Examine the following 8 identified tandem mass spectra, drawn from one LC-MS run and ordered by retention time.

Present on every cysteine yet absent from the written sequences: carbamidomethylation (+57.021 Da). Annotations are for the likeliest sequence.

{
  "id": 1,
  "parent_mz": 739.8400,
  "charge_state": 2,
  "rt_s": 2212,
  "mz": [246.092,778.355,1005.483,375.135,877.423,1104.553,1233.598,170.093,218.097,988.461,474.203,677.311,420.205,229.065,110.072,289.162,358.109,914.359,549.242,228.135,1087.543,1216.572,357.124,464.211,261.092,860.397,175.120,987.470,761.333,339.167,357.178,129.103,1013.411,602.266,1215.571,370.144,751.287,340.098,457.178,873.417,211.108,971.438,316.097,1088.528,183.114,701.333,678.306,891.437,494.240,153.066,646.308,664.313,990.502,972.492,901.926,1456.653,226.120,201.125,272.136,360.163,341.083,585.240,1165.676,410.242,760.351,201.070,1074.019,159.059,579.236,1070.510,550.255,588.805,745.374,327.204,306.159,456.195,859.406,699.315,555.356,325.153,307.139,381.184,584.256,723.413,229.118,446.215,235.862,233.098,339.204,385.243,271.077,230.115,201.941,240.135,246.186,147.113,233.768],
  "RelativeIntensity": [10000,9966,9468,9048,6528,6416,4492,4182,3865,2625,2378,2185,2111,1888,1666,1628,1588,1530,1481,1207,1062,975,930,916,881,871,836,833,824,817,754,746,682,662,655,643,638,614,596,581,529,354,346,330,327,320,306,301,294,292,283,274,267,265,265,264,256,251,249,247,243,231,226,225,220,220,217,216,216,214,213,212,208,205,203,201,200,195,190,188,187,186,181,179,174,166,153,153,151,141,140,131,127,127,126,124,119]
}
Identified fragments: {"289.162": "y2", "420.205": "y3", "549.242": "y4", "677.311": "y5", "778.355": "y6", "877.423": "y7", "1005.483": "y8", "1104.553": "y9", "1233.598": "y10", "246.092": "b2", "375.135": "b3", "474.203": "b4", "602.266": "b5", "701.333": "b6", "272.136": "y2-NH3", "760.351": "y6-H2O", "761.333": "y6-NH3", "859.406": "y7-H2O", "860.397": "y7-NH3", "987.470": "y8-H2O", "988.461": "y8-NH3", "494.240": "y8-H2O++", "1216.572": "y10-NH3", "229.065": "b2-NH3", "357.124": "b3-H2O", "358.109": "b3-NH3", "456.195": "b4-H2O", "457.178": "b4-NH3", "584.256": "b5-H2O", "585.240": "b5-NH3", "218.097": "a2", "183.114": "int. VT-H2O", "201.125": "int. VT", "211.108": "int. EV-H2O", "228.135": "int. VQ", "229.118": "int. EV", "230.115": "int. TQ", "233.098": "int. ME-CO", "261.092": "int. ME", "327.204": "int. VQV", "339.167": "int. EVQ-H2O", "357.178": "int. EVQ", "360.163": "int. MEV"}
Putative peptide: NMEVQVTQEMRN
Estimated probability: 0.90
Molecular formula: C58H99N19O22S2
Monoisotopic mass: 1477.6653 Da
Explained intensity: 79%

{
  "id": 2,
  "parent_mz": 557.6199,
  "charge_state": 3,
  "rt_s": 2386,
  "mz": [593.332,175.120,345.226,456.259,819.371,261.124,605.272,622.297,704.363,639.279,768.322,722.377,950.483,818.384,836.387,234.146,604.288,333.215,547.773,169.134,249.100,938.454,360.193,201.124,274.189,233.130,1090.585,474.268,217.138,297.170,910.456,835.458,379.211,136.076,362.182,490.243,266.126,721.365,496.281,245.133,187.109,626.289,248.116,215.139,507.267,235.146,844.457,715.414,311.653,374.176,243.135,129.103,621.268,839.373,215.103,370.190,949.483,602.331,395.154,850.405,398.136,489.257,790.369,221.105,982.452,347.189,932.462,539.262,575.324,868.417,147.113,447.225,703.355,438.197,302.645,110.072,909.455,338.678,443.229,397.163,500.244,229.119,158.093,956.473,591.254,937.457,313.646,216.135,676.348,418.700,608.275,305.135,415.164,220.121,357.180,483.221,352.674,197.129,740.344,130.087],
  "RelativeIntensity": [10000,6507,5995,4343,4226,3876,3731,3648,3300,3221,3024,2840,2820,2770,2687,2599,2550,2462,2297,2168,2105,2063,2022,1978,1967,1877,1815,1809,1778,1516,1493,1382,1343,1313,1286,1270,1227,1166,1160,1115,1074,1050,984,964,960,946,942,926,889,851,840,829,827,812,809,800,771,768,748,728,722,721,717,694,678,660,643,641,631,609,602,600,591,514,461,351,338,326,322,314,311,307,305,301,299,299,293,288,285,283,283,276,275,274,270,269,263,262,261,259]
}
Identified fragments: {"147.113": "y1", "234.146": "y2", "333.215": "y3", "496.281": "y4", "593.332": "y5", "297.170": "y5++", "722.377": "y6", "835.458": "y7", "950.483": "y8", "266.126": "b2", "379.211": "b3", "507.267": "b4", "622.297": "b5", "311.653": "b5++", "721.365": "b6", "836.387": "b7", "418.700": "b7++", "949.483": "b8", "129.103": "y1-H2O", "130.087": "y1-NH3", "216.135": "y2-H2O", "575.324": "y5-H2O", "704.363": "y6-H2O", "248.116": "b2-H2O", "249.100": "b2-NH3", "362.182": "b3-NH3", "489.257": "b4-H2O", "490.243": "b4-NH3", "245.133": "b4-H2O++", "604.288": "b5-H2O", "605.272": "b5-NH3", "302.645": "b5-H2O++", "352.674": "b6-NH3++", "818.384": "b7-H2O", "819.371": "b7-NH3", "932.462": "b8-NH3", "187.109": "int. VS", "201.124": "int. DI-CO", "215.103": "int. DV", "215.139": "int. IE-CO", "229.119": "int. DI", "233.130": "int. PY-CO", "243.135": "int. IE", "261.124": "int. PY", "357.180": "int. LQD", "360.193": "int. PYV", "447.225": "int. PYVS", "110.072": "Imm-H", "136.076": "Imm-Y"}
Putative peptide: QHLQDVDIEPYVSK
Estimated probability: 0.99
Molecular formula: C74H115N19O25
Monoisotopic mass: 1669.8312 Da
Explained intensity: 58%

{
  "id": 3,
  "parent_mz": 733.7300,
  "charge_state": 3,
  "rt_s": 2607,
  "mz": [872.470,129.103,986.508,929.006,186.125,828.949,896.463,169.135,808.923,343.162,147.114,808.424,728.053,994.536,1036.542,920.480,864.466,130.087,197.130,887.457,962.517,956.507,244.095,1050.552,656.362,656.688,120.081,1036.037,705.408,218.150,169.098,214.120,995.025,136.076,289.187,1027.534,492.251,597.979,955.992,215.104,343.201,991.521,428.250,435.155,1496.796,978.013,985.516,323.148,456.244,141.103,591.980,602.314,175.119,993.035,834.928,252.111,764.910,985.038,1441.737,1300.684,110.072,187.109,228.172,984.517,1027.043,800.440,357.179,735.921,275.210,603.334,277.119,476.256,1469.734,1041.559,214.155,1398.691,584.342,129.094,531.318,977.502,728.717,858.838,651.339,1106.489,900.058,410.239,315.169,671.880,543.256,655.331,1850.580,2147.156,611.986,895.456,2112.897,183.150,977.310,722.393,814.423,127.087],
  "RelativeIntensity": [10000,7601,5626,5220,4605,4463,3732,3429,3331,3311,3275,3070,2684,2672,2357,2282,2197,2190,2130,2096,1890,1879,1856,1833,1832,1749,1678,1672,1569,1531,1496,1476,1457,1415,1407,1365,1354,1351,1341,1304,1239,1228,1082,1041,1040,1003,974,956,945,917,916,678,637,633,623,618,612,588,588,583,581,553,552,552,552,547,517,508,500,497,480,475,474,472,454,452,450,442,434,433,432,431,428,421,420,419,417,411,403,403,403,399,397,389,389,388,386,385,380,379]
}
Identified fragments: {"147.114": "y1", "218.150": "y2", "289.187": "y3", "531.318": "y5", "671.880": "y12++", "764.910": "y14++", "808.424": "y15++", "929.006": "y17++", "986.508": "y18++", "1036.037": "y19++", "228.172": "b2", "343.201": "b3", "584.342": "b5", "985.516": "b9", "834.928": "b15++", "955.992": "b17++", "991.521": "b18++", "1027.043": "b19++", "129.103": "y1-H2O", "130.087": "y1-NH3", "920.480": "y17-NH3++", "977.502": "y18-H2O++", "978.013": "y18-NH3++", "1027.534": "y19-NH3++", "655.331": "b12-NH3++", "728.053": "precursor-NH3+++", "343.162": "int. VDQ", "357.179": "int. DQL", "808.923": "y15++ isotope", "1036.542": "y19++ isotope"}
Putative peptide: KVDQLSGEQEVLRGELEAAK
Estimated probability: 0.99
Molecular formula: C93H159N27O34
Monoisotopic mass: 2198.1543 Da
Explained intensity: 40%

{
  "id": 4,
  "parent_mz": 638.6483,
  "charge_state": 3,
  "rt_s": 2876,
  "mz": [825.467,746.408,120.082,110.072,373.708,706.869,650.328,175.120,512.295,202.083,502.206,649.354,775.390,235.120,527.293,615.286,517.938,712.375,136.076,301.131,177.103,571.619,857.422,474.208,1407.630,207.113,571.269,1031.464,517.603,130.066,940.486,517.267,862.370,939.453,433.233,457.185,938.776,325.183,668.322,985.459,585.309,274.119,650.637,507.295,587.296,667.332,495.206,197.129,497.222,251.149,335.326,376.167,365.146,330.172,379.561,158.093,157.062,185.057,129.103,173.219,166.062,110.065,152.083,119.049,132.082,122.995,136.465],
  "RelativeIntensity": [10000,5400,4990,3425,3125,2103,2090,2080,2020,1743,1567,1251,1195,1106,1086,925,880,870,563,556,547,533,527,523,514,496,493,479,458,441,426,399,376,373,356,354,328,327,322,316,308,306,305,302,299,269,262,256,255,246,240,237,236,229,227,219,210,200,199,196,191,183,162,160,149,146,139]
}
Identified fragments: {"175.120": "y1", "512.295": "y4", "649.354": "y5", "325.183": "y5++", "746.408": "y6", "373.708": "y6++", "940.486": "y8", "527.293": "y9++", "650.328": "y11++", "706.869": "y12++", "775.390": "y13++", "517.267": "y13+++", "571.619": "y14+++", "202.083": "b2", "365.146": "b3", "502.206": "b4", "615.286": "b5", "1031.464": "b9", "158.093": "y1-NH3", "433.233": "y7-H2O++", "185.057": "b2-NH3", "474.208": "a4", "587.296": "a5", "235.120": "int. HP", "251.149": "int. HL", "301.131": "int. YH", "497.222": "int. HLMD", "110.072": "Imm-H", "136.076": "Imm-Y", "517.603": "y13+++ isotope"}
Putative peptide: SNYHLMDLGHPHHSIR
Estimated probability: 0.99
Molecular formula: C83H124N28O23S
Monoisotopic mass: 1912.9115 Da
Explained intensity: 57%

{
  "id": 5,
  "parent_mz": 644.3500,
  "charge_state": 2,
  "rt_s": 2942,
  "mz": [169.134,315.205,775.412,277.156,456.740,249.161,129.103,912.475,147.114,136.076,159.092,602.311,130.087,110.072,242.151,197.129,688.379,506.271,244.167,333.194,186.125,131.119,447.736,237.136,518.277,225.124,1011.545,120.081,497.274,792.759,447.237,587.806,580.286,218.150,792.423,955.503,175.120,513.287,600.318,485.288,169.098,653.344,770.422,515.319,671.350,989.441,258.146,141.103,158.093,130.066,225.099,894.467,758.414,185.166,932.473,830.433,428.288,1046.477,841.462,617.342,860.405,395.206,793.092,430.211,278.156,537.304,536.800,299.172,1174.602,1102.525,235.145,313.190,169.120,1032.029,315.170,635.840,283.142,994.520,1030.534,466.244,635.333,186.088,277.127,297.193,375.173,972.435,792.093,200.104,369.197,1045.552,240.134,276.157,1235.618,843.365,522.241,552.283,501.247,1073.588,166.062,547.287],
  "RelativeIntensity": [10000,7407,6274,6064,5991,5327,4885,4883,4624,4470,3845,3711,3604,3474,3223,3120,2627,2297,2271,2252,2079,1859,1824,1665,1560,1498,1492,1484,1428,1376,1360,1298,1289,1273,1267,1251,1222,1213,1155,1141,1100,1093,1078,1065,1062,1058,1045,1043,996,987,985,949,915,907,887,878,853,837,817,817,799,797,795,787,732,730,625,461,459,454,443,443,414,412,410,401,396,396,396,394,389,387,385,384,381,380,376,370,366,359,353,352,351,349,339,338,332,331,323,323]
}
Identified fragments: {"147.114": "y1", "333.194": "y2", "447.237": "y3", "518.277": "y4", "617.342": "y5", "688.379": "y6", "775.412": "y7", "912.475": "y8", "456.740": "y8++", "1011.545": "y9", "506.271": "y9++", "1174.602": "y10", "587.806": "y10++", "277.156": "b2", "513.287": "b4", "600.318": "b5", "671.350": "b6", "770.422": "b7", "841.462": "b8", "955.503": "b9", "129.103": "y1-H2O", "130.087": "y1-NH3", "430.211": "y3-NH3", "501.247": "y4-NH3", "894.467": "y8-H2O", "447.736": "y8-H2O++", "994.520": "y9-NH3", "497.274": "y9-H2O++", "653.344": "b6-H2O", "249.161": "a2", "485.288": "a4", "635.840": "precursor-NH3++", "158.093": "int. AN-CO", "186.088": "int. AN", "225.099": "int. HS", "237.136": "int. VH", "240.134": "int. SAV-H2O", "242.151": "int. AVA", "258.146": "int. SAV", "395.206": "int. VHSA", "110.072": "Imm-H", "136.076": "Imm-Y", "159.092": "Imm-W"}
Putative peptide: LYVHSAVANWK
Estimated probability: 0.99
Molecular formula: C61H90N16O15
Monoisotopic mass: 1286.6772 Da
Explained intensity: 59%

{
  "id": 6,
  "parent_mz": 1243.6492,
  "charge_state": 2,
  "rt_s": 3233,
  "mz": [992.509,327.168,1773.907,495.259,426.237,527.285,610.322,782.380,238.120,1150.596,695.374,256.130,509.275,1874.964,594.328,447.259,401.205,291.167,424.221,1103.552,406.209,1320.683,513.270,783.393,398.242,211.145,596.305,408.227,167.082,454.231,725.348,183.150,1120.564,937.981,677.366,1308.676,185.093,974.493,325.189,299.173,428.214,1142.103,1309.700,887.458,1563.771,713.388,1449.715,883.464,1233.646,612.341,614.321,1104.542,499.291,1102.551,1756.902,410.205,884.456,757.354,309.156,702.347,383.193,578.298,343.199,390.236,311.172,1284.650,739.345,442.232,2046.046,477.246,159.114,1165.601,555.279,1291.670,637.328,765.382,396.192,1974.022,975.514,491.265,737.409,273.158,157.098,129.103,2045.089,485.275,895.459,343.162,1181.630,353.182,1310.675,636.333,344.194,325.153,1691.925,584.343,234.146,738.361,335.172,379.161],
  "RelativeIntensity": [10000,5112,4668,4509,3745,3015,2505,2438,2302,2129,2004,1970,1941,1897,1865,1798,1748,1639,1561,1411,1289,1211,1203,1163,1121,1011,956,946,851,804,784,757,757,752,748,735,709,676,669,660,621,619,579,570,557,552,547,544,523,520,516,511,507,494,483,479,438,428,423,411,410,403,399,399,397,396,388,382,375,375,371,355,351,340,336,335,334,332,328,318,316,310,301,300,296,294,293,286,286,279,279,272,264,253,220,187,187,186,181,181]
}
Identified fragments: {"234.146": "y2", "291.167": "y3", "390.236": "y4", "447.259": "y5", "610.322": "y6", "725.348": "y7", "782.380": "y8", "895.459": "y9", "992.509": "y10", "1120.564": "y11", "1233.646": "y12", "1320.683": "y13", "1449.715": "y14", "1563.771": "y15", "1773.907": "y17", "887.458": "y17++", "1874.964": "y18", "937.981": "y18++", "1974.022": "y19", "1150.596": "y23++", "442.232": "b5", "513.270": "b6", "612.341": "b7", "713.388": "b8", "129.103": "y1-H2O", "273.158": "y3-H2O", "974.493": "y10-H2O", "1102.551": "y11-H2O", "1103.552": "y11-NH3", "353.182": "b4-H2O", "424.221": "b5-H2O", "495.259": "b6-H2O", "594.328": "b7-H2O", "695.374": "b8-H2O", "159.114": "a2", "485.275": "a6", "584.343": "a7", "157.098": "int. GV", "167.082": "int. PS-H2O", "183.150": "int. PL-CO", "185.093": "int. PS", "211.145": "int. PL", "238.120": "int. PSA-H2O", "256.130": "int. PSA", "325.189": "int. PLN", "327.168": "int. PSAA", "343.199": "int. AAVT", "383.193": "int. PLGD", "426.237": "int. TPLN", "454.231": "int. PLNE", "527.285": "int. PSAAVT"}
Putative peptide: SVPSAAVTPLNESLQPLGDYGVGSK
Estimated probability: 0.99
Molecular formula: C109H176N28O38
Monoisotopic mass: 2485.2700 Da
Explained intensity: 74%

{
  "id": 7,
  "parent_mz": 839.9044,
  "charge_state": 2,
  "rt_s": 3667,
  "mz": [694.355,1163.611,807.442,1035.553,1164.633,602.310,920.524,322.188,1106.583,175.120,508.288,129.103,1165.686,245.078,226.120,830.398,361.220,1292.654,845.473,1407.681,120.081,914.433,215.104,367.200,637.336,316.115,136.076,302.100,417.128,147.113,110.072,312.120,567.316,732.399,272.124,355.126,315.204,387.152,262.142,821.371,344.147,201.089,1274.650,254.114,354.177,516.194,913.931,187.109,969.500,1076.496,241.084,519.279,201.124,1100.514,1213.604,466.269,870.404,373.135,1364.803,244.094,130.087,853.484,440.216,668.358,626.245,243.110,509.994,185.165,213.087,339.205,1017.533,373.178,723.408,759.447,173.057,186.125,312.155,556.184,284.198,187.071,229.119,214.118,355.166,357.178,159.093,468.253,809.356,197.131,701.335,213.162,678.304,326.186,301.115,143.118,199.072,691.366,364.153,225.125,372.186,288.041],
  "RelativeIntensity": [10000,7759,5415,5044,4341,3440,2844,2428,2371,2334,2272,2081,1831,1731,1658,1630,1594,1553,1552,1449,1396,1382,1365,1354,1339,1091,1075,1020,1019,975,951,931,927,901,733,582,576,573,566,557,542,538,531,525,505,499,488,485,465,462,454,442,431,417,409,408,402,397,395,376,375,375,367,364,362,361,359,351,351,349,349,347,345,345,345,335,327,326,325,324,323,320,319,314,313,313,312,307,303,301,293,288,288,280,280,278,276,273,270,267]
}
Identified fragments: {"175.120": "y1", "361.220": "y3", "508.288": "y4", "637.336": "y5", "694.355": "y6", "807.442": "y7", "920.524": "y8", "1035.553": "y9", "1106.583": "y10", "1163.611": "y11", "1292.654": "y12", "1407.681": "y13", "173.057": "b2", "272.124": "b3", "387.152": "b4", "516.194": "b5", "1017.533": "y9-H2O", "1274.650": "y12-H2O", "254.114": "b3-H2O", "626.245": "b7-H2O", "187.071": "int. EG", "187.109": "int. SV", "201.124": "int. DL-CO", "215.104": "int. DV", "229.119": "int. DL", "244.094": "int. GAD", "245.078": "int. DE", "284.198": "int. LLG", "302.100": "int. DEG", "344.147": "int. VDE", "357.178": "int. GADL", "364.153": "int. EFS", "373.135": "int. DEGA", "120.081": "Imm-F"}
Putative peptide: GDVDEGADLLGEFSVR
Estimated probability: 0.99
Molecular formula: C71H111N19O28
Monoisotopic mass: 1677.7846 Da
Explained intensity: 55%

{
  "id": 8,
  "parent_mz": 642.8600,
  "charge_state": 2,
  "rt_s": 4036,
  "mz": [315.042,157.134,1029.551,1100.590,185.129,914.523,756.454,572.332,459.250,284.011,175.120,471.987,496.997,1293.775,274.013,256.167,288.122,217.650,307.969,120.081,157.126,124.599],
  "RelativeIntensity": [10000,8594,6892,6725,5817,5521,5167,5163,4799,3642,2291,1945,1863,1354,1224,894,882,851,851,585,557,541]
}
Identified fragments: {"175.120": "y1", "459.250": "y3", "572.332": "y4", "756.454": "y6", "914.523": "y8", "1029.551": "y9", "1100.590": "y10", "185.129": "b2", "256.167": "b3", "157.134": "a2", "120.081": "Imm-F"}
Putative peptide: ALADGTLAIFHR
Estimated probability: 0.99
Molecular formula: C58H93N17O16
Monoisotopic mass: 1283.6986 Da
Explained intensity: 69%

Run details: Material from Homo sapiens was analysed. Ions fragmented via HCD.